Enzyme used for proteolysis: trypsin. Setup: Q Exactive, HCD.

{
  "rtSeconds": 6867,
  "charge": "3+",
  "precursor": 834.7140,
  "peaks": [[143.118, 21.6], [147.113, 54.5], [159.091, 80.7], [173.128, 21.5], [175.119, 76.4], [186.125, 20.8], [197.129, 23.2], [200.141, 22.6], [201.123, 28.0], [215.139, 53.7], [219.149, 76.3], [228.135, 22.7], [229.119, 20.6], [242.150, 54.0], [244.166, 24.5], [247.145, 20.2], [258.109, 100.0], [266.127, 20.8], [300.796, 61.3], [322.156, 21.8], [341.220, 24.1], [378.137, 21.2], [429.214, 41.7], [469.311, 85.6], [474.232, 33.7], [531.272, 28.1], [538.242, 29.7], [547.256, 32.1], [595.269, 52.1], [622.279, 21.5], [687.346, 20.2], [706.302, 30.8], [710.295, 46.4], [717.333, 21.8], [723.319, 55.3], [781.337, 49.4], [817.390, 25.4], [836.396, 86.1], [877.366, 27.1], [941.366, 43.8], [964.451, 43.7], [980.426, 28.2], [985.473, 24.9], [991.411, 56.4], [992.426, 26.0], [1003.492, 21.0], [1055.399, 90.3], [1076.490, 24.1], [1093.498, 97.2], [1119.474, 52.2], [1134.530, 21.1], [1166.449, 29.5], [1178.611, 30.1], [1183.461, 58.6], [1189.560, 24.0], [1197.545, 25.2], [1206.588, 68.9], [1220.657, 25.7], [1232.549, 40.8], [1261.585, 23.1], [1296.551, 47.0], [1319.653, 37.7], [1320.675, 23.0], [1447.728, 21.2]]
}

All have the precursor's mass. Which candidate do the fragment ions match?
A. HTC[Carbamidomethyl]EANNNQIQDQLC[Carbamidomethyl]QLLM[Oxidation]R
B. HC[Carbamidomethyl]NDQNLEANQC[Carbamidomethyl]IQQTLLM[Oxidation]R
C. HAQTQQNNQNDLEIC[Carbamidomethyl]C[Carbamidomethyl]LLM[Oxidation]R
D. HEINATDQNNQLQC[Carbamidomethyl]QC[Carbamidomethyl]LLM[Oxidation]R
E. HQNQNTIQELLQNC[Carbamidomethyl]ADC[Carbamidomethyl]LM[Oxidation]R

E - HQNQNTIQELLQNC[Carbamidomethyl]ADC[Carbamidomethyl]LM[Oxidation]R.

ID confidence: 99%
Fragment ions: 175.119 y1 +R | 322.156 y2 +M[Oxidation] | 595.269 y4 +C[Carbamidomethyl]L | 710.295 y5 +D | 781.337 y6 +A | 941.366 y7 +C[Carbamidomethyl] | 1055.399 y8 +N | 1183.461 y9 +Q | 1296.551 y10 +L | 266.127 b2 +HQ | 622.279 b5 +NQN | 723.319 b6 +T | 836.396 b7 +I | 964.451 b8 +Q | 1093.498 b9 +E | 547.256 b9++ | 1206.588 b10 +L | 1319.653 b11 +L | 1447.728 b12 +Q | 531.272 y4-CH4SO | 717.333 y6-CH4SO | 877.366 y7-CH4SO | 991.411 y8-CH4SO | 1119.474 y9-CH4SO | 1166.449 y9-NH3 | 1232.549 y10-CH4SO | 706.302 b6-NH3 | 1076.490 b9-NH3 | 538.242 b9-H2O++ | 1189.560 b10-NH3 | 197.129 internal TI-H2O | 215.139 internal TI | 242.150 internal IQ | 258.109 internal QE